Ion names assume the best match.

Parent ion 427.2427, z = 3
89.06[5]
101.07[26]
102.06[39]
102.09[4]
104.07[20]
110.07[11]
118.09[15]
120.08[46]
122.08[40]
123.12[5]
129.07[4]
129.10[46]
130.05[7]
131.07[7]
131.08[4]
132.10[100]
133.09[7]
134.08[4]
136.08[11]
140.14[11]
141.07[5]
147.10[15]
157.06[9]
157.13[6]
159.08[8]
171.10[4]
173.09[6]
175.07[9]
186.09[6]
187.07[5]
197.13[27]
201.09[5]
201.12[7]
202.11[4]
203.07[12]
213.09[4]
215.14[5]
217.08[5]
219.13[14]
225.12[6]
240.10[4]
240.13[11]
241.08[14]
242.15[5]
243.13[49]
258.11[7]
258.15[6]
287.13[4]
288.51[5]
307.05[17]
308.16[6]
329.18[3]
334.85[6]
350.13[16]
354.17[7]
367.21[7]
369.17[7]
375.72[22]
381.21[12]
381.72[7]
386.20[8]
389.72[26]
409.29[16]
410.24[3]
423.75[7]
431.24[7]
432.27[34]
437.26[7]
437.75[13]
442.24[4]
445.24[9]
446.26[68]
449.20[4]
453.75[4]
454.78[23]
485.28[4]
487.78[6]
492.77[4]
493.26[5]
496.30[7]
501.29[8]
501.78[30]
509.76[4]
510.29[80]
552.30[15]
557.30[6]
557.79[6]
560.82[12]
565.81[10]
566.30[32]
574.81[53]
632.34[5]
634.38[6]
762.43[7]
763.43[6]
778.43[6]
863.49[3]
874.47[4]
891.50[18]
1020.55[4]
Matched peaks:
y1 +L	132.10
b2 +KE	258.15
b6	778.43
b6 2+	389.72
b7 2+ +L	446.26
b8 2+ +Q	510.29
b9 2+ +E	574.81
y2-H2O	243.13
b2-H2O	240.13
b6-NH3 2+	381.21
b7-H2O 2+	437.26
b7-NH3 2+	437.75
b8-H2O 2+	501.29
b8-NH3 2+	501.78
b9-H2O 2+	565.81
b9-NH3 2+	566.30
a3	367.21
immonium Q	101.07
immonium E	102.06
immonium H	110.07
Best match: KEHRNLLQEL - high, 99%
Modifications: none | Intensity explained: 43% | Bond coverage: 5 of 9 | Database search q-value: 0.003 | From protein: Structural maintenance of chromosomes protein 4 (SMC4, Q9NTJ3) | Protein positions: 988-997 | Precursor neutral mass: 1278.706 Da

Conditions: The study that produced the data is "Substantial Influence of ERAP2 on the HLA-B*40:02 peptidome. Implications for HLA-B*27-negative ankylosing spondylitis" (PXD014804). The sample analysed here came from Homo sapiens. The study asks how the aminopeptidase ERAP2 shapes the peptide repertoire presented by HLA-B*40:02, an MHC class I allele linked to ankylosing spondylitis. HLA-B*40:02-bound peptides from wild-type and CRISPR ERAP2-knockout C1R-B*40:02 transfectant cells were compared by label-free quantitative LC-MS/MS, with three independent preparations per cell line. Experimental condition: strain: HMy2.C1R transfected with HLA-B*40:02; material: B lymphoblastoid cells; extract: HLA class I-bound peptides (W6/32 immunoaffinity, acid elution). Protease treatment was omitted before the peptides were measured. Mass spectrometer: Q Exactive. Fragmentation method: HCD.